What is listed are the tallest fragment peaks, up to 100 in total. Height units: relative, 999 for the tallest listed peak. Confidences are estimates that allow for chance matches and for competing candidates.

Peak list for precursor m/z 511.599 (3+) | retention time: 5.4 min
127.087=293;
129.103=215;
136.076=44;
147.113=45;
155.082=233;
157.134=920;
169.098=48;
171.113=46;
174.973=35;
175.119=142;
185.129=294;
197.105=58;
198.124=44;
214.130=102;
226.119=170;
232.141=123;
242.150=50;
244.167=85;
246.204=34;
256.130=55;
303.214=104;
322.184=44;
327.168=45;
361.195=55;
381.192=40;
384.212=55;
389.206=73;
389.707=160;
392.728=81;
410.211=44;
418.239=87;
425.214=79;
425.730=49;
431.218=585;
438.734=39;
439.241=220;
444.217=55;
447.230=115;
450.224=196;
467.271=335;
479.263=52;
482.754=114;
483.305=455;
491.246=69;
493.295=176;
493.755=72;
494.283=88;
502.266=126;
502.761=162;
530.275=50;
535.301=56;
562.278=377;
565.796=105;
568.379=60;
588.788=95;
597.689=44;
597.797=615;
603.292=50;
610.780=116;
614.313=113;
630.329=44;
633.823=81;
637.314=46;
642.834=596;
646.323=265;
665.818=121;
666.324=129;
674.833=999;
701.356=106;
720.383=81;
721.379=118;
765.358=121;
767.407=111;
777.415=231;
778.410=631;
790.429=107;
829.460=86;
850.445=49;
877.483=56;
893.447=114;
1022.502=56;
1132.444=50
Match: ALGPATEKAM[Oxidation]EDRK, probability 0.99
Mods: oxidation on M10; Formula: C63H109N19O23S; Theoretical neutral mass: 1531.7664 Da; Intensity explained: 53%; Protein: Stage V sporulation protein T (DEACI_0532, A0A8S0W1U2); Position in protein: 97-110; Taxon: Acididesulfobacillus acetoxydans; Order taken from the database: A1-L2, A9-M10
Fragment ions:
y1-H2O 129.103
y1 147.113
a2 157.134
b2 185.129
internal GPA 226.119
b3 242.150
y2 303.214
internal GPAT 327.168
y3 418.239
y11³⁺ 431.218
y7²⁺ 447.230
y12³⁺ 450.224
b10²⁺ 493.755
y9-CH4SO²⁺ 530.275
y9²⁺ 562.278
y10-CH4SO²⁺ 565.796
y10-H2O²⁺ 588.788
y10²⁺ 597.797
y11-H2O²⁺ 637.314
y12-CH4SO²⁺ 642.834
y11²⁺ 646.323
y12-H2O²⁺ 665.818
y12-NH3²⁺ 666.324
y12²⁺ 674.833
y6-CH4SO 701.356
y6 765.358
y7-CH4SO 829.460
y7 893.447
y8 1022.502

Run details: The sample was taken from Acididesulfobacillus acetoxydans. Recorded for this sample: strain: DSM 29876; material: cells; medium: anoxic basal medium with glycerol and yeast extract; time: mid-exponential phase; treatment: sulfate as electron acceptor (20 mM sulfate). Proteins were digested with trypsin. Peptides were fragmented with HCD and the spectra were recorded on Orbitrap Exploris 480.